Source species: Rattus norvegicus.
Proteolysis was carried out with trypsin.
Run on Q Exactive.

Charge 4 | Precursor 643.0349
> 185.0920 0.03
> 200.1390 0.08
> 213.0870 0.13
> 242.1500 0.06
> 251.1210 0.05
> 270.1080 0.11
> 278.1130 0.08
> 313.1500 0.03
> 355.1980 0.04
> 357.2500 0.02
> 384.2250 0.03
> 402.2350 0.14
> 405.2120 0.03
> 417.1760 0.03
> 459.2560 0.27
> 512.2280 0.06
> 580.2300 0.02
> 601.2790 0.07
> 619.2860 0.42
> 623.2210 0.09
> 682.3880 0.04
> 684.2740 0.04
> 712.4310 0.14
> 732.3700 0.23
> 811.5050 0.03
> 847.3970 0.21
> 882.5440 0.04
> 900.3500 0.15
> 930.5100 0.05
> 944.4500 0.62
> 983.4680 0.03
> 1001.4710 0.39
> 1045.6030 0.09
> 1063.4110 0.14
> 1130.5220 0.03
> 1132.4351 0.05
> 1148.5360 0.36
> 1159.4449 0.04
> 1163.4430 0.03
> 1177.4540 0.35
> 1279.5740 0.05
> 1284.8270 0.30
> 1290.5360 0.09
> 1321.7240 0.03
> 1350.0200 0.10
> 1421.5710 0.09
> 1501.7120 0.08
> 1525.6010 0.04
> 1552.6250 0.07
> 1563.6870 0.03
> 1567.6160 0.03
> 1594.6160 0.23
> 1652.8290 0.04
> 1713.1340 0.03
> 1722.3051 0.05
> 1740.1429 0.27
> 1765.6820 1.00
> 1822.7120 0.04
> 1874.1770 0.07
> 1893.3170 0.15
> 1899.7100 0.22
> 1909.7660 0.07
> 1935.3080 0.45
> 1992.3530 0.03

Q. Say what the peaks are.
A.
y4: 402.2350
y5 +G: 459.2560
y6 +C(+57.02): 619.2860
y7 +I: 732.3700
y8 +D: 847.3970
y9 +P: 944.4500
y10 +G: 1001.4710
y11 +F: 1148.5360
y12 +M: 1279.5740
b4: 512.2280
b6 +GD: 684.2740
b8 +SE: 900.3500
b9 +Y: 1063.4110
b10 +N: 1177.4540
b11 +I: 1290.5360
b12 +M: 1421.5710
y4-H2O: 384.2250
y6-H2O: 601.2790
y10-H2O: 983.4680
y11-H2O: 1130.5220
b10-H2O: 1159.4449
b10-H2O²⁺: 580.2300
internal-PD-CO: 185.0920
internal-PD: 213.0870
internal-GPD: 270.1080
internal-YN: 278.1130
internal-GPGT: 313.1500
internal-FGPD: 417.1760

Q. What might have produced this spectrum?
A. KDMHGDSEYNIMFGPDIC(+57.02)GPGTK, probability 0.99

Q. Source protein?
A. Calreticulin (Calr, P18418), residues 120 to 142.